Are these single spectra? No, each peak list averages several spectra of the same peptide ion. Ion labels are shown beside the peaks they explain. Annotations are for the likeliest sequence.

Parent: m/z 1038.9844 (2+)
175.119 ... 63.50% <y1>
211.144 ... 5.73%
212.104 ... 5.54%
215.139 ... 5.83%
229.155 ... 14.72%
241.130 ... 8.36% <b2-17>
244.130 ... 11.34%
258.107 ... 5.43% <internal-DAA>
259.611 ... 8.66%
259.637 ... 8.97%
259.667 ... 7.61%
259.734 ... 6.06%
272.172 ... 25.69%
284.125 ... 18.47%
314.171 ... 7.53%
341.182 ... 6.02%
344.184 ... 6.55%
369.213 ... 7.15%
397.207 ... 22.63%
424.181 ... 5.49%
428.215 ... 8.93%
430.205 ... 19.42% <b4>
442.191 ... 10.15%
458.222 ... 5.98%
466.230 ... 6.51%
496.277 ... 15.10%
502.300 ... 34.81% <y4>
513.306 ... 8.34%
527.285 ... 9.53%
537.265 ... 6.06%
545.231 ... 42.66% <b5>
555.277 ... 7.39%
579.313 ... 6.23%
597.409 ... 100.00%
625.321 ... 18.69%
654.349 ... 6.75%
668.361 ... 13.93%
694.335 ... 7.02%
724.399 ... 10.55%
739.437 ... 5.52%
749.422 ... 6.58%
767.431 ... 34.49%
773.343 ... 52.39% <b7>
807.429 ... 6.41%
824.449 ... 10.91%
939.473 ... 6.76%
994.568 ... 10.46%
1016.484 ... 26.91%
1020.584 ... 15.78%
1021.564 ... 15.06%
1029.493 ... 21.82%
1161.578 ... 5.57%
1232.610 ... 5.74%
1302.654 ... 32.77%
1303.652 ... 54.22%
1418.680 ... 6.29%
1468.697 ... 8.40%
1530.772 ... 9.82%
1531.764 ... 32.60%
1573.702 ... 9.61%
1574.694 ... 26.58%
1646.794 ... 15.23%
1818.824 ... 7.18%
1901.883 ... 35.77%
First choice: TRGDDIDAACGQL[Oxidation]AGDVIDR (very likely, 90%)
Mods: oxidation on L13 | Theoretical neutral mass: 2075.9542 Da | Source protein: Dual-specificity RNA methyltransferase RlmN (rlmN, P36979) | Species: Escherichia coli

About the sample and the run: Sample from Escherichia coli. Fragmentation technique: HCD.